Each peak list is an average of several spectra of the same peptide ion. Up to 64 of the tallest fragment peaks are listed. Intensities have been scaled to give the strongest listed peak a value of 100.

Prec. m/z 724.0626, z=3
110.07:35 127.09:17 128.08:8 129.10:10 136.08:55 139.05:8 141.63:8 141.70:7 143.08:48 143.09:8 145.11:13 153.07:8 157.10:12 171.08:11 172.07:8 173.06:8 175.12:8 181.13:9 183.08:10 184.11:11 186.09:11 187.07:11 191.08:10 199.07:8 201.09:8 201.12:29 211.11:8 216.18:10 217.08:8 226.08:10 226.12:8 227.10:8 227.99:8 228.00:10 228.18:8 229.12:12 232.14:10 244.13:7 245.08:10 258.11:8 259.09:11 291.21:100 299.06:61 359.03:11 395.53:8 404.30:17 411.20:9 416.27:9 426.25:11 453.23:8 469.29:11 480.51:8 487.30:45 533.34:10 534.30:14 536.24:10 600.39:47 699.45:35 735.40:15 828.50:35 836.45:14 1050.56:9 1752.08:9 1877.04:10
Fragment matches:
136.08  immonium Y
145.11  intact tag
291.21  y1
404.30  y2
416.27  b3
469.29  b4-H2O
487.30  b4
533.34  y3
600.39  b5
699.45  b6
735.40  y5
828.50  b7
836.45  y6
First choice: (itraq4)-IASALVEYETLTSDEIK(itraq4) (99%)
Chemical formula: C91[13C]6H160N20[15N]2O33; Theoretical neutral mass: 2169.1660 Da; Matched intensity: 40%; Cleavages seen: 10 of 16

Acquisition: Sample source (organism): Plasmodium falciparum. Tandem mass spectra were obtained by HCD.